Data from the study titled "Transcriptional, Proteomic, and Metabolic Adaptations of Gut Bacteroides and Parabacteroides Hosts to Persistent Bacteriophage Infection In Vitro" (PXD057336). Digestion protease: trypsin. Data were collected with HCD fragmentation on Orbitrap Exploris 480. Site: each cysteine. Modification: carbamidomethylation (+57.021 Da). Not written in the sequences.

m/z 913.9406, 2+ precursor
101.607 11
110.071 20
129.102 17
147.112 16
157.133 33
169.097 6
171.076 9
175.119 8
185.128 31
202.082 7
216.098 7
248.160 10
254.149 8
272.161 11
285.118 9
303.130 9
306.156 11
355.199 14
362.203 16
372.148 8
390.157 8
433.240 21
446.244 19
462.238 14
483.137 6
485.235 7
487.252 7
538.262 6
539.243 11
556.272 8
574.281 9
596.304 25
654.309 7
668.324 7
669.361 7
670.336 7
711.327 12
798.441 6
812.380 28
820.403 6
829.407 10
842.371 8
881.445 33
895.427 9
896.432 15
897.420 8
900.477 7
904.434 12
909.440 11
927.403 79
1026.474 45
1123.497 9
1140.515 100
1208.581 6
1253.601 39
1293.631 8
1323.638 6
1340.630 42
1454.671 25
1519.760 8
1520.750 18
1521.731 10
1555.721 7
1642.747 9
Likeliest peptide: ALSTNSLNVDTDYANTK
Confidence: 99%
Molecular formula: C76H123N21O31; Calculated monoisotopic mass: 1825.8694 Da; Precursor mass error: -1.5 ppm; Bond coverage: 15 of 16; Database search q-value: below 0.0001; Residues the ladder does not order: A1-L2
Peak annotations: 147.112 [y1], 248.160 [y2], 362.203 [y3], 433.240 [y4], 596.304 [y5], 711.327 [y6], 812.380 [y7], 927.403 [y8], 1026.474 [y9], 1140.515 [y10], 1253.601 [y11], 1340.630 [y12], 1454.671 [y13], 1555.721 [y14], 1642.747 [y15], 185.128 [b2], 272.161 [b3], 487.252 [b5], 574.281 [b6], 900.477 [b9], 129.102 [y1-H2O], 1123.497 [y10-NH3], 254.149 [b3-H2O], 355.199 [b4-H2O], 556.272 [b6-H2O], 669.361 [b7-H2O], 670.336 [b7-NH3], 157.133 [a2], 202.082 [internal NS], 216.098 [internal TN], 285.118 [internal STN-H2O], 303.130 [internal STN]